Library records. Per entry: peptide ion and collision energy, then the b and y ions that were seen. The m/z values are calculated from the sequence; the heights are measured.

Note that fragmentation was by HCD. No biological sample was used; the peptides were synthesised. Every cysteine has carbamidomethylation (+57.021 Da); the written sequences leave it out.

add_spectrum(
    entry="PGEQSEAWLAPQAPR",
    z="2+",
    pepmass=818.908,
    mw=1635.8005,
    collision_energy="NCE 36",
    ms2={568.320: (100, "y5"), 639.357: (79, "y6"), 938.521: (78, "y8"), 1009.558: (70, "y9"), 752.441: (69, "y7"), 284.124: (53, "b3"), 1225.632: (51, "y11"), 412.183: (38, "b4"), 155.081: (29, "b2"), 1138.600: (29, "y10"), 272.172: (22, "y2"), 699.294: (14, "b7"), 1353.691: (11, "y12"), 499.215: (10, "b5"), 343.209: (10, "y3"), 628.257: (9, "b6"), 1539.755: (8, "y14"), 885.374: (6, "b8"), 175.119: (5, "y1"), 1069.495: (4, "b10"), 471.267: (3, "y4"), 998.458: (3, "b9"), 1482.734: (1, "y13")}
)

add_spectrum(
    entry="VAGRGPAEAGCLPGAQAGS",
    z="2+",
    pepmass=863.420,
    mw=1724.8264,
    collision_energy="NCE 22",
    ms2={1139.563: (100, "b12"), 587.278: (89, "y7"), 782.388: (35, "b17^2"), 746.870: (23, "b16^2"), 1364.674: (16, "b15"), 810.899: (11, "b18^2"), 1026.479: (11, "b11"), 738.389: (10, "b8"), 362.167: (10, "y4"), 809.426: (9, "b9"), 700.362: (9, "y8"), 682.841: (7, "b15^2"), 778.368: (6, "y17^2"), 609.347: (5, "b7"), 917.415: (4, "y10"), 866.448: (4, "b10"), 1293.637: (4, "b14"), 384.235: (4, "b4"), 988.452: (3, "y11"), 647.322: (3, "b14^2"), 570.285: (3, "b12^2"), 433.204: (2, "y5"), 618.811: (2, "b13^2"), 1492.733: (2, "b16"), 513.743: (2, "b11^2"), 1117.494: (1, "y12"), 441.257: (1, "b5"), 813.886: (1, "y18^2"), 163.071: (1, "y2"), 1342.606: (1, "y15"), 1236.615: (1, "b13"), 1285.584: (1, "y14"), 538.310: (1, "b6"), 860.393: (1, "y9"), 234.108: (1, "y3"), 171.113: (1, "b2"), 490.226: (1, "y6")}
)

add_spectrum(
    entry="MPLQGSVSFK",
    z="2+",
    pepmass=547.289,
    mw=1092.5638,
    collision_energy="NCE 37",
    ms2={624.335: (100, "y6"), 865.478: (97, "y8"), 752.394: (79, "y7"), 381.213: (60, "y3"), 342.185: (52, "b3"), 147.113: (51, "y1"), 481.769: (50, "y9^2"), 962.531: (46, "y9"), 294.181: (45, "y2"), 229.101: (17, "b2"), 567.314: (14, "y5"), 480.282: (14, "y4"), 470.243: (5, "b4"), 614.297: (3, "b6")}
)

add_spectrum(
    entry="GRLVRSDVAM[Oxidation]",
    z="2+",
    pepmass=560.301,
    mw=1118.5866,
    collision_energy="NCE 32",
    ms2={392.725: (100, "b7^2"), 166.053: (35, "y1"), 477.778: (32, "b9^2"), 442.259: (19, "b8^2"), 237.090: (13, "y2"), 906.471: (8, "y8"), 214.130: (7, "b2"), 291.695: (5, "b5^2"), 954.548: (4, "b9"), 426.282: (3, "b4"), 335.211: (2, "b6^2"), 531.790: (2, "y9^2"), 793.387: (2, "y7"), 582.383: (2, "b5"), 694.319: (2, "y6"), 336.159: (1, "y3"), 327.214: (1, "b3")}
)

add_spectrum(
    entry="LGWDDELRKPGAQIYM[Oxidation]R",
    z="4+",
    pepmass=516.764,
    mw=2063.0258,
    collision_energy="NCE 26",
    ms2={650.988: (100, "y16^3"), 631.981: (38, "y15^3"), 569.954: (9, "y14^3"), 171.113: (6, "b2"), 531.612: (4, "y13^3"), 854.419: (4, "y7"), 854.428: (4, "y14^2"), 796.914: (2, "y13^2"), 476.239: (2, "y8^2"), 450.255: (2, "y11^3"), 485.218: (1, "y3"), 598.302: (1, "y4"), 493.270: (1, "y12^3"), 175.119: (1, "y1"), 733.873: (1, "b13^2"), 618.338: (1, "y10^2"), 739.401: (1, "y12^2"), 951.472: (1, "y8"), 357.192: (1, "b3")}
)